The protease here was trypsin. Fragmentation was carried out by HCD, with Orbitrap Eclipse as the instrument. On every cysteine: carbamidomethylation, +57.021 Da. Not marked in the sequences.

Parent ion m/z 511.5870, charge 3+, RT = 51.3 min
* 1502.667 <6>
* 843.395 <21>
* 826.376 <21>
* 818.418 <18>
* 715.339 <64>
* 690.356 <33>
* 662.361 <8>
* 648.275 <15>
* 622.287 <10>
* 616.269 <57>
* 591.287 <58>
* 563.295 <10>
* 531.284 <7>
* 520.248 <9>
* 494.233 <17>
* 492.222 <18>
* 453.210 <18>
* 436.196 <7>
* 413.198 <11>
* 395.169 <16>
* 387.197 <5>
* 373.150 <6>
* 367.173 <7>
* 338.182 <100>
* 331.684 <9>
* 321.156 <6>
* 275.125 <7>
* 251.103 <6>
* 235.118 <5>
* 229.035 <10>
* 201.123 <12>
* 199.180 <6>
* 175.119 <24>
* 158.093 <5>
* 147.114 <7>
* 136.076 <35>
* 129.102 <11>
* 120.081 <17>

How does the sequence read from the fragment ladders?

The neutral mass of the precursor (m/z 511.5870, 3+) is 1531.739 Da.

y ions, from the C-terminus, starting at water plus a proton (19.018):
y1 175.119: +156.101 = R
y2 338.182: +163.063 = Y
y3 453.210: +115.028 = D
y4 616.269: +163.059 = Y
y5 715.339: +99.070 = V
y6 843.395: +128.056 = Q
Interval from the last y ion to the full peptide (MH+): 689.35 = a gap, not read here

b series | from N-terminus | start H+ (1.007):
b(n) 520.248: +519.241 = a gap, not read here
b(n) 591.287: +71.039 = A
b(n) 690.356: +99.069 = V
b(n) 818.418: +128.062 = Q

Combined: {519.241}AVQVYDYR. These steps give only the mass of each gap.

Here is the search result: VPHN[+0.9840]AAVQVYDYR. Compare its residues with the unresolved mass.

Gap 519.241 -> VPHN[+0.9840]A (519.244)
Peptide mass: 1531.742 Da (calculated).

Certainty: probable
What each peak is: imm(Y) 136.076, y1-17 158.093, y1 175.119, internal PH 235.118, y2-17 321.156, y2 338.182, internal HN[+0.9840]AA 395.169, y6-18^2+ 413.198, y3 453.210, internal PHN[+0.9840]AA 492.222, b5 520.248, a6 563.295, b6 591.287, y4 616.269, a7 662.361, b7 690.356, y5 715.339, b8 818.418, y6-17 826.376, y6 843.395